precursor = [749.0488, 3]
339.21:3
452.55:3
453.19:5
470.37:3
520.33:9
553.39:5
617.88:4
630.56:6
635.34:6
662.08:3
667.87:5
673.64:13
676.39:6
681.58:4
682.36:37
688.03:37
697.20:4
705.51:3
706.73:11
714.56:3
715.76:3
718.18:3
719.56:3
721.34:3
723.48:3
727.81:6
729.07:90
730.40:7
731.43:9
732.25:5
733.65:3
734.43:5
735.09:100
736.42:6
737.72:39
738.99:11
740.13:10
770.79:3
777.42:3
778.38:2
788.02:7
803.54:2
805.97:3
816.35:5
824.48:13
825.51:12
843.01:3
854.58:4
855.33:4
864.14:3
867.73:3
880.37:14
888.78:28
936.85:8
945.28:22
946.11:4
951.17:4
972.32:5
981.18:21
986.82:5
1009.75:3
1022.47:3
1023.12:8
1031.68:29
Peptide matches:
* LATALQK[Carbamyl]LEEAEKAADESER - 90%
Modified residues: carbamylation on K7; Calculated mass: 2244.1234 Da; Precursor mass error: +0.5 ppm; Intensity explained: 43%; Measured neutral mass: 2244.125 Da; Residues whose order the peaks leave open: L1-A2, T3-A4, A11-K13, E17-R20
Explained peaks: [(735.09, "b13^2+"), (688.03, "y18^3+"), (682.36, "y12^2+"), (888.78, "y15^2+"), (945.28, "y16^2+"), (673.64, "y12-H2O^2+ or y12-NH3^2+"), (824.48, "y14^2+"), (738.99, "y13^2+"), (520.33, "y4"), (635.34, "y5"), (553.39, "y10^2+"), (617.88, "y11^2+"), (777.42, "y7"), (470.37, "b5"), (339.21, "b4-H2O"), (805.97, "b15^2+")]

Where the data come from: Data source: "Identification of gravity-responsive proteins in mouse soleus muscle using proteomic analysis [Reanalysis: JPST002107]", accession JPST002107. The sample originates from Mus musculus. Proteomic study of mouse soleus muscle under altered gravity (spaceflight, hypergravity and hindlimb unloading) to find gravity-responsive proteins linked to muscle and bone loss. Muscles from male C57BL/6J mice were analysed against matched controls, and soluble and insoluble protein fractions appear to have been measured separately. Experimental condition: strain: C57BL/6J; material: soleus muscle; treatment: hindlimb unloading. Cleaved with trypsin. Run on LTQ Orbitrap Elite. Fragment masses are of low resolution, good to about 0.5 m/z.